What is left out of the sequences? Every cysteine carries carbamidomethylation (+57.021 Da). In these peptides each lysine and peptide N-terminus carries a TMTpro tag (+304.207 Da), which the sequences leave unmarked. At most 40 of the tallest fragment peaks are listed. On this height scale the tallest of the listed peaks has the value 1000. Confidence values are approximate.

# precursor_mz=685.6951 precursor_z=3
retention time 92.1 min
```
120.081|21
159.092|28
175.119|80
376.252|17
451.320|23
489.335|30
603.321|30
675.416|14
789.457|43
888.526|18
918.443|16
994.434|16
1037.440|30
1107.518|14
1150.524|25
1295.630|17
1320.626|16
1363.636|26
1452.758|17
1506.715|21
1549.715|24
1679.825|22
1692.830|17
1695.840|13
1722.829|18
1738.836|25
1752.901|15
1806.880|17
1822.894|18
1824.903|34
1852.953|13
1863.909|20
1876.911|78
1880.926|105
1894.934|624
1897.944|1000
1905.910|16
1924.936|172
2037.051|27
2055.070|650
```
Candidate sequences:
1. AIWNVINWENVSQR and a sodium ion in place of a proton (+21.982 Da), position not fixed by the fragments (prob. 0.75)
Identified fragments: precursor at 2055.070 | y1 at 175.119 | b4 at 789.457 | b2 at 489.335 | y8-NH3 at 1037.440 | y5 at 603.321 | imm W at 159.092 | y11-NH3 at 1363.636 | y9-NH3 at 1150.524 | y12-NH3 at 1549.715 | y13 at 1679.825 | b5 at 888.526 | b9 at 1452.758 | b1 at 376.252 | b12 at 1752.901 | b3 at 675.416

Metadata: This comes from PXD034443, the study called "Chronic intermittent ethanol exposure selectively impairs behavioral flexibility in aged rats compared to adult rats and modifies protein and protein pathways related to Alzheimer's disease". The sample analysed here came from Rattus norvegicus. Conditions of this sample: material: hippocampus; time: aged (70 weeks old at start); tmt mix: ethanol gavage and water gavage rats; fraction: 19. The proteins underwent trypsin digestion. Analysis was carried out on Q Exactive HF.